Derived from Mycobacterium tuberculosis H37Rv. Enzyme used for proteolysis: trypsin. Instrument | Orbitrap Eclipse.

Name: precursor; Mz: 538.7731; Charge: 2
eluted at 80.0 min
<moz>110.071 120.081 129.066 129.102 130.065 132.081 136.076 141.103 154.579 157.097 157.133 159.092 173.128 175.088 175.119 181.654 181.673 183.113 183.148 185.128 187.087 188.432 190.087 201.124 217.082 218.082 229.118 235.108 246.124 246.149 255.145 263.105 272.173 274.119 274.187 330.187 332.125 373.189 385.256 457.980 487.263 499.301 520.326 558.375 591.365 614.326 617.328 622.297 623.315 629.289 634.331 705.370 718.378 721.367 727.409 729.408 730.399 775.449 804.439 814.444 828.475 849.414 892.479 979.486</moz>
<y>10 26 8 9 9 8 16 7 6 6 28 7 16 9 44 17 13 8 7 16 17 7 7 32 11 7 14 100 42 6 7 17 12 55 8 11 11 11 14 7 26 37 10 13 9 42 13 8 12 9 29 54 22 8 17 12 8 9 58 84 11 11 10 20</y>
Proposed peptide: DFSLDNPIR
Certainty: high, 98%
Calculated mass: 1075.5298 Da | Precursor mass error: +1.7 ppm | Share of listed intensity explained: 33% | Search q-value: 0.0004 | Source protein: Pup--protein ligase (pafA, P9WNU7) | Location: 242-250 | Residues whose order the peaks leave open: D1-F2, P7-I8
Peaks accounted for: 175.119 y1 +R | 385.256 y3 +PI | 499.301 y4 +N | 614.326 y5 +D | 727.409 y6 +L | 814.444 y7 +S | 263.105 b2 +DF | 332.125 b3-H2O | 235.108 a2 | 120.081 imm(F)